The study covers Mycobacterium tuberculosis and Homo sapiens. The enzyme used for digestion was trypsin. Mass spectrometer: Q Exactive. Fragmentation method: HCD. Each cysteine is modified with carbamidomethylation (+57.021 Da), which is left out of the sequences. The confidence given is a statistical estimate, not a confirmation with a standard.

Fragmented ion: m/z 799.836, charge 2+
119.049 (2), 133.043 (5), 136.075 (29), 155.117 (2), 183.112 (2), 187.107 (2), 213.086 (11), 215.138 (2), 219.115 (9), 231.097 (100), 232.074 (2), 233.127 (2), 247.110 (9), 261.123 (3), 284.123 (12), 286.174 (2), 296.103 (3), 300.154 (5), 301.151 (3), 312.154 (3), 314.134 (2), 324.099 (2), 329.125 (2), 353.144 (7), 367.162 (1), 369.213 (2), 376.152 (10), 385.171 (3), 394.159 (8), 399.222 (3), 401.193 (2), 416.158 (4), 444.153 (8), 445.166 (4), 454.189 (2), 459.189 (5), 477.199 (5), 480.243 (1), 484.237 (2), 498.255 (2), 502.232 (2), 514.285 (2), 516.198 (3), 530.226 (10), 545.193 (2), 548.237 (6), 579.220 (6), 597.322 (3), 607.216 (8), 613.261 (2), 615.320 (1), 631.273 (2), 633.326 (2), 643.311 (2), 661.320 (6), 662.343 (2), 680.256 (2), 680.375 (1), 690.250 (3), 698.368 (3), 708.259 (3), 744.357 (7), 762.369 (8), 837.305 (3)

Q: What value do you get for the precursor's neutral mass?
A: From (m/z − 1.00728) × 2 we get 1597.657 Da.

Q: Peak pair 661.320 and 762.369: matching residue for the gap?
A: Difference 101.049, in line with threonine (T) (residue mass 101.048).

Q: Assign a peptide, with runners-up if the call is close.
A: M(ox)VETALTPDACYPD, probability 0.99

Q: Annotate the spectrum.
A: 133.043 = imm C(cam); 136.075 = imm Y; 183.112 = b2-64; 213.086 = y2-18; 215.138 = int LT; 219.115 = a2; 231.097 = y2; 232.074 = int AC; 233.127 = int YP-28; 247.110 = b2; 261.123 = int YP; 284.123 = int PDA; 286.174 = int TAL; 296.103 = int CY-28; 312.154 = b3-64; 314.134 = int TPD; 324.099 = int CY; 376.152 = b3; 385.171 = int TPDA; 394.159 = y3; 444.153 = int PDAC; 459.189 = b4-18; 477.199 = b4; 484.237 = b5-64; 530.226 = b5-18; 548.237 = b5; 597.322 = b6-64; 607.216 = y5-18; 633.326 = a6; 643.311 = b6-18; 661.320 = b6; 698.368 = b7-64; 744.357 = b7-18; 762.369 = b7; 837.305 = y7